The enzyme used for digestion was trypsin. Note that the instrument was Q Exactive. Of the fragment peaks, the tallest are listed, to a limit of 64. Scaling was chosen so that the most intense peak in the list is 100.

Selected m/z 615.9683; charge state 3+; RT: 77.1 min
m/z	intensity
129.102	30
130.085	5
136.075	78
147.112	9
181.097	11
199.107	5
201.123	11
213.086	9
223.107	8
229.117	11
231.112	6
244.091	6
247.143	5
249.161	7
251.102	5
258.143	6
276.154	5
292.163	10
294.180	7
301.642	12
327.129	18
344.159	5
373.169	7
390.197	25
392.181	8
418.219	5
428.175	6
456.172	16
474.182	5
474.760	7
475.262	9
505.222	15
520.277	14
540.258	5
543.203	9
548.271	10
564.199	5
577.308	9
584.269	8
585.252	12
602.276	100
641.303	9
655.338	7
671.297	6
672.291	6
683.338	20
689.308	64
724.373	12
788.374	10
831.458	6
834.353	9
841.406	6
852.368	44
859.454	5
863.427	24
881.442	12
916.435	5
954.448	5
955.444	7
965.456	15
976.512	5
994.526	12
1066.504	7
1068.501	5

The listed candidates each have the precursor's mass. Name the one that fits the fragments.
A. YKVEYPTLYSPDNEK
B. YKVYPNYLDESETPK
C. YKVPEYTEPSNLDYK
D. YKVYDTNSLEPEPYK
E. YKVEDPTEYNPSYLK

A fits best. Matched fragment ions of the b and y series: 15 for A, 2 for B, 5 for C, 2 for D and 3 for E.

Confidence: high
Explained peaks:
147.11	y1
276.15	y2
390.20	y3
505.22	y4
602.28	y5
301.64	y5 2+
689.31	y6
852.37	y7
965.46	y8
1066.50	y9
292.16	b2
520.28	b4
683.34	b5
881.44	b7
994.53	b8
129.10	y1-H2O
130.09	y1-NH3
258.14	y2-H2O
373.17	y3-NH3
584.27	y5-H2O
585.25	y5-NH3
671.30	y6-H2O
834.35	y7-H2O
863.43	b7-H2O
976.51	b8-H2O
181.10	int PT-H2O
199.11	int PT
201.12	int VE-CO
213.09	int PD
223.11	int YS-CO
229.12	int VE
244.09	int NE
251.10	int YS
327.13	int PDN
392.18	int VEY
456.17	int PDNE
136.08	Imm-Y